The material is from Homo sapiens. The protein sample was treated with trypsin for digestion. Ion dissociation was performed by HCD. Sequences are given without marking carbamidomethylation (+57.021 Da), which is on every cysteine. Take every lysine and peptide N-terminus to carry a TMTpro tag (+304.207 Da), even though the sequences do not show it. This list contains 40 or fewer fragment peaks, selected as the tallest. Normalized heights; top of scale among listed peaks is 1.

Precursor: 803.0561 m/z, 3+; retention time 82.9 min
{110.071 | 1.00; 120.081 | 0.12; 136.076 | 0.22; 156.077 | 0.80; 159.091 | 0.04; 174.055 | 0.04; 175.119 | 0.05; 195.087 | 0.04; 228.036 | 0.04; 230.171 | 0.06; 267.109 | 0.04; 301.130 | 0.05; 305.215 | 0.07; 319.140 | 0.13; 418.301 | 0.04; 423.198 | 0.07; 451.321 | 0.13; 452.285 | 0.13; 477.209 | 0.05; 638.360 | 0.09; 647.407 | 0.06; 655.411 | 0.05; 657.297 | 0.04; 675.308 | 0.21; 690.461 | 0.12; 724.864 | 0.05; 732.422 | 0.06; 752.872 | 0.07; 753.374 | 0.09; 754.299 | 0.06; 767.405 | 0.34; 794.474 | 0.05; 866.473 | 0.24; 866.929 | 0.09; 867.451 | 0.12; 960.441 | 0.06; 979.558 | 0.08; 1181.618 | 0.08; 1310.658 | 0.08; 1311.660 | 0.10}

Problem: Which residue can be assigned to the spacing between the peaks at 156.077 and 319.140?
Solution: A difference of 163.063 is observed; it matches tyrosine (Y), residue mass 163.063.

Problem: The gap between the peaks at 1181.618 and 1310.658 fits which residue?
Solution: Taking the difference yields 129.040, in agreement with glutamate (E), residue mass 129.043.

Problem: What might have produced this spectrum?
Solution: FWEVISDEHGIDPTGTYH
How sure: very high

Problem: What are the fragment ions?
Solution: y1 at 156.08 | y2 at 319.14 | y4 at 477.21 | y6 at 675.31 | y9 at 960.44 | b1 at 452.29 | b2 at 638.36 | b3 at 767.41 | b4 at 866.47 | b5 at 979.56 | b7 at 1181.62 | b8 at 1310.66 | b10(2+) at 752.87 | b12(2+) at 866.93 | y2-18 at 301.13 | y6-18 at 657.30 | int. HG at 195.09 | int. EH at 267.11 | int. HGID at 423.20 | immonium H at 110.07 | immonium F at 120.08 | immonium Y at 136.08 | immonium W at 159.09 | tag ion at 305.22 | b10(2+)+i at 753.37 | b8+i at 1311.66